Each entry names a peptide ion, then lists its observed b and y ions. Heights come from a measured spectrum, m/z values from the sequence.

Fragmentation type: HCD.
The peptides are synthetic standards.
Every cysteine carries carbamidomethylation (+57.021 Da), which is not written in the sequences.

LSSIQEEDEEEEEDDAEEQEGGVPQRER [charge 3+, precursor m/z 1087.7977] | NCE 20
[201.123] 8.91 = b2,
[288.155] 13.59 = b3,
[343.191] 24.10 = y5^2,
[401.239] 17.26 = b4,
[449.746] 10.73 = y8^2,
[529.298] 21.15 = b5,
[578.297] 12.88 = y10^2,
[642.818] 17.22 = y11^2,
[658.341] 10.71 = b6,
[707.339] 9.83 = y12^2,
[787.383] 8.80 = b7,
[800.372] 20.35 = y14^2,
[922.406] 18.14 = y16^2,
[986.928] 18.58 = y17^2,
[1031.453] 7.87 = b9,
[1051.449] 25.56 = y18^2,
[1115.970] 17.13 = y19^2,
[1180.491] 27.86 = y20^2,
[1238.005] 76.07 = y21^2,
[1302.526] 53.56 = y22^2,
[1367.047] 85.30 = y23^2,
[1431.077] 100.00 = y24^2,
[1487.619] 21.79 = y25^2,
[1531.135] 24.91 = y26^2

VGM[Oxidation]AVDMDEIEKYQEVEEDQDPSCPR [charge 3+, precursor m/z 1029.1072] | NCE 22
[272.172] 41.85 = y2,
[304.133] 22.50 = b3,
[375.170] 33.15 = b4,
[432.202] 9.54 = y3,
[474.238] 39.97 = b5,
[589.265] 9.78 = b6,
[616.287] 100.00 = y5,
[666.280] 6.41 = y11^2,
[720.305] 5.82 = b7,
[731.314] 39.06 = y6,
[794.831] 4.60 = y13^2,
[813.363] 12.61 = b14^2,
[835.332] 5.41 = b8,
[859.373] 22.19 = y7,
[877.884] 24.40 = b15^2,
[927.418] 19.06 = b16^2,
[940.410] 12.77 = y15^2,
[964.375] 8.93 = b9,
[974.400] 30.74 = y8,
[991.940] 23.43 = b17^2,
[1004.931] 7.15 = y16^2,
[1056.461] 12.88 = b18^2,
[1077.459] 12.21 = b10,
[1103.442] 29.32 = y9,
[1113.974] 7.69 = b19^2,
[1178.004] 6.19 = b20^2,
[1183.508] 6.56 = y19^2,
[1206.502] 9.41 = b11,
[1232.485] 38.87 = y10,
[1235.517] 22.09 = b21^2,
[1249.028] 8.62 = y20^2,
[1306.542] 35.62 = y21^2,
[1331.553] 12.04 = y11,
[1334.597] 7.04 = b12,
[1356.076] 11.80 = y22^2,
[1391.595] 6.64 = y23^2,
[1460.596] 9.73 = y12,
[1754.761] 4.70 = b15

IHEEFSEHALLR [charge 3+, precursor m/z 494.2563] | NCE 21
[175.119] 1.62 = y1,
[251.150] 37.27 = b2,
[288.203] 1.87 = y2,
[305.195] 11.80 = y5^2,
[369.716] 1.15 = y6^2,
[380.193] 4.20 = b3,
[401.287] 6.24 = y3,
[413.233] 2.16 = y7^2,
[436.693] 0.49 = b7^2,
[472.324] 14.24 = y4,
[486.767] 11.58 = y8^2,
[505.222] 15.30 = b8^2,
[509.235] 2.19 = b4,
[540.741] 6.32 = b9^2,
[551.288] 9.74 = y9^2,
[597.283] 1.73 = b10^2,
[609.383] 4.55 = y5,
[615.809] 100.00 = y10^2,
[653.825] 0.96 = b11^2,
[656.304] 1.55 = b5,
[684.339] 12.70 = y11^2,
[738.426] 0.67 = y6,
[743.336] 0.99 = b6,
[825.458] 1.78 = y7,
[872.378] 3.19 = b7,
[972.526] 0.76 = y8

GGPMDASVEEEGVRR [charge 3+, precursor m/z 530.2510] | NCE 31
[115.050] 2.17 = b2,
[175.119] 3.08 = y1,
[212.103] 13.12 = b3,
[244.159] 1.43 = y4^2,
[308.680] 2.77 = y5^2,
[331.220] 0.28 = y2,
[343.143] 1.12 = b4,
[373.201] 3.16 = y6^2,
[437.723] 2.01 = y7^2,
[458.170] 1.29 = b5,
[487.257] 4.09 = y8^2,
[487.310] 0.77 = y4,
[529.208] 0.48 = b6,
[530.773] 23.60 = y9^2,
[566.291] 42.06 = y10^2,
[616.353] 0.92 = y5,
[623.805] 100.00 = y11^2,
[689.325] 58.38 = y12^2,
[737.851] 11.29 = y13^2,
[745.395] 0.48 = y6,
[874.438] 0.65 = y7

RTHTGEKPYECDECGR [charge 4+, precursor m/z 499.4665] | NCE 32
[175.119] 17.71 = y1,
[198.111] 29.74 = b3^2,
[232.140] 31.42 = y2,
[248.635] 23.07 = b4^2,
[258.156] 7.70 = b2,
[392.171] 100.00 = y3,
[395.215] 71.83 = b3,
[398.639] 19.34 = y6^2,
[400.532] 28.59 = b10^3,
[405.714] 12.59 = b7^2,
[453.875] 15.77 = b11^3,
[492.217] 46.88 = b12^3,
[521.214] 77.69 = y4,
[535.773] 13.34 = b9^2,
[593.219] 16.21 = y9^2,
[600.294] 32.42 = b10^2,
[636.241] 94.58 = y5,
[657.266] 11.60 = y10^2,
[682.327] 18.47 = b6,
[737.823] 20.98 = b12^2,
[750.298] 43.68 = y12^2,
[796.271] 59.91 = y6,
[800.822] 15.61 = y13^2,
[925.314] 15.76 = y7,
[1185.430] 20.24 = y9